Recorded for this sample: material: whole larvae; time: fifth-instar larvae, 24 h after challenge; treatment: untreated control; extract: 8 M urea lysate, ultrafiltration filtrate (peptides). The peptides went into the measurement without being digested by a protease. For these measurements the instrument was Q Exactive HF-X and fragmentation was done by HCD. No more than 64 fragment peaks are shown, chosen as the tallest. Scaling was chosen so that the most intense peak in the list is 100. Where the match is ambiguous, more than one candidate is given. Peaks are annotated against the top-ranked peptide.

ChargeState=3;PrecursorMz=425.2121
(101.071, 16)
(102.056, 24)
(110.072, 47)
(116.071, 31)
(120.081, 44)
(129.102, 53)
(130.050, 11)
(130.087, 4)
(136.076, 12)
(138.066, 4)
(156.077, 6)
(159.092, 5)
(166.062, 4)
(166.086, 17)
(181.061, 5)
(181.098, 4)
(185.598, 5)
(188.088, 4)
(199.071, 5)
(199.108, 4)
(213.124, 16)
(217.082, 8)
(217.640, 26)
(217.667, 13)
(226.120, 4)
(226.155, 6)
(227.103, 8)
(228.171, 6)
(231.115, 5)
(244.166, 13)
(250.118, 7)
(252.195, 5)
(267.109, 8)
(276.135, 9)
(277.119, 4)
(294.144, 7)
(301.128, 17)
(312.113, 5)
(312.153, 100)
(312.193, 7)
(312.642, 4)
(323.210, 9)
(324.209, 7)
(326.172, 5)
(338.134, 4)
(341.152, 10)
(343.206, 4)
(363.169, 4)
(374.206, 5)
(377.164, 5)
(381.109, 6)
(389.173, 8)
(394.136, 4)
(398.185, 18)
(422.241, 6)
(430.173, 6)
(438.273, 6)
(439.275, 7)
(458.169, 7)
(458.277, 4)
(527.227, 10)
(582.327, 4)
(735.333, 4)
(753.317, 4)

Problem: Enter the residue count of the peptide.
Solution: It contains 10 residues.

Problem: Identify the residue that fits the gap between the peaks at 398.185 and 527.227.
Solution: A difference of 129.042 is observed; it matches glutamate (E), residue mass 129.043.

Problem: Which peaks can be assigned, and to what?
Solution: y_1 +F (166.086) | y_2 +Q (294.144) | y_3 +K (422.241) | y_6(2+) +PEV (374.206) | b_3 +PYH (398.185) | b_4 +E (527.227) | b_5(2+) +P (312.642) | b_6 +E (753.317) | b_6(2+) (377.164) | y_2-H2O (276.135) | y_2-NH3 (277.119) | int(PEV) (326.172) | int(YHE) (430.173) | int(PEVKQ) (582.327) | imm(Q) (101.071) | imm(E) (102.056) | imm(H) (110.072) | imm(F) (120.081) | imm(Y) (136.076)

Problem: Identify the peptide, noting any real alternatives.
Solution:
#1 PYHEPEVKQF (99%)